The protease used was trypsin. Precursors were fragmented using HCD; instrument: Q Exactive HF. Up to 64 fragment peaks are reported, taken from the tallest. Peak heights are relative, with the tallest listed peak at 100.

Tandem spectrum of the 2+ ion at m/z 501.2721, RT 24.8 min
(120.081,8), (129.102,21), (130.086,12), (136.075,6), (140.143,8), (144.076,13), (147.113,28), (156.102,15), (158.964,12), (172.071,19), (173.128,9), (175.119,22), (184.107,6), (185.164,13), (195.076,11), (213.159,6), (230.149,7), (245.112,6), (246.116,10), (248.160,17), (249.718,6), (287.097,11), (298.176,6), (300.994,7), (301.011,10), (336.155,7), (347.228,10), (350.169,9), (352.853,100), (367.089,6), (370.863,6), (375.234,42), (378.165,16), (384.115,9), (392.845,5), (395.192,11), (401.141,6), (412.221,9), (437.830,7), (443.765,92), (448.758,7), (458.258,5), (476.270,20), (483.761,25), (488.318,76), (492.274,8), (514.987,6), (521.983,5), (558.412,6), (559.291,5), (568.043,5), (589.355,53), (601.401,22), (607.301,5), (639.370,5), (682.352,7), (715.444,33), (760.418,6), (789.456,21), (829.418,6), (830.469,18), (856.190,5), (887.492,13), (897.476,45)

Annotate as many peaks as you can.
144.076: a2; 172.071: b2; 175.119: y1; 287.097: b3; 375.234: y2; 384.115: b4-NH3; 401.141: b4; 488.318: y3; 601.401: y4; 715.444: y5; 830.469: y6; 887.492: y7

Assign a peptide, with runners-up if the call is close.
1. NGDNLIK[Lactyl]R | 90%

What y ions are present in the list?
y1, y2, y3, y4, y5, y6 and y7.

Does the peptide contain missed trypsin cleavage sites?
There are none.

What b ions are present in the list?
b2, b3 and b4.

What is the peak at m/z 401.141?
The peak at m/z 401.141 belongs to b4, i.e. the first 4 residues (NGDN), charge 1+.